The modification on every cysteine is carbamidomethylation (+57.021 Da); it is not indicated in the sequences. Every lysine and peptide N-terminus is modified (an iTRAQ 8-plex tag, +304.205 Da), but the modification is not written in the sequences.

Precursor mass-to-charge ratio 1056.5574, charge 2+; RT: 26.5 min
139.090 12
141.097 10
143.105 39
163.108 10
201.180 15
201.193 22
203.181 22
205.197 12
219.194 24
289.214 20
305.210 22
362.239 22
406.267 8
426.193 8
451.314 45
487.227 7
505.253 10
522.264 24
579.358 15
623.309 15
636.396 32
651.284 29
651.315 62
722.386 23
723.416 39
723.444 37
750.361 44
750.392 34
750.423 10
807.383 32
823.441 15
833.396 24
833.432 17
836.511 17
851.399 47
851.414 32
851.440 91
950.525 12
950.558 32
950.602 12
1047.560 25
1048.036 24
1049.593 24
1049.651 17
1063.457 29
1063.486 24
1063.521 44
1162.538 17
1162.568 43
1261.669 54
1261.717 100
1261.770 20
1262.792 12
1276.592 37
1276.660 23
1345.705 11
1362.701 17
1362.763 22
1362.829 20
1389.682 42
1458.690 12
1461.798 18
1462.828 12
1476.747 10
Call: GCEVTPDVNISGQK - confident
Modifications: only the fixed ones
Monoisotopic mass: 2111.1142 Da
Explained intensity: 45%
Bonds covered: 11 of 13
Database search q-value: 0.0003
Species: Felis catus
Observed mass: 2111.100 Da
Annotation:
305.210,tag ion
362.239,b1
451.314,y1
522.264,b2
623.309,a3
636.396,y3
651.315,b3
723.444,y4
750.361,b4
836.511,y5
851.414,b5
950.558,y6
1047.560,precursor-H2O 2+
1048.036,precursor-NH3 2+
1063.486,b7
1162.568,b8
1261.717,y9
1276.592,b9
1345.705,y10-NH3
1362.763,y10
1389.682,b10
1461.798,y11
1476.747,b11

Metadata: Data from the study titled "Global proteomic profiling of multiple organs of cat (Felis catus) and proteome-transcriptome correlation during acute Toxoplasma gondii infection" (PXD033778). The sample is from Felis catus. The sample: time: 7 days post-infection. Digested with trypsin. Mass spectrometer: TripleTOF 5600.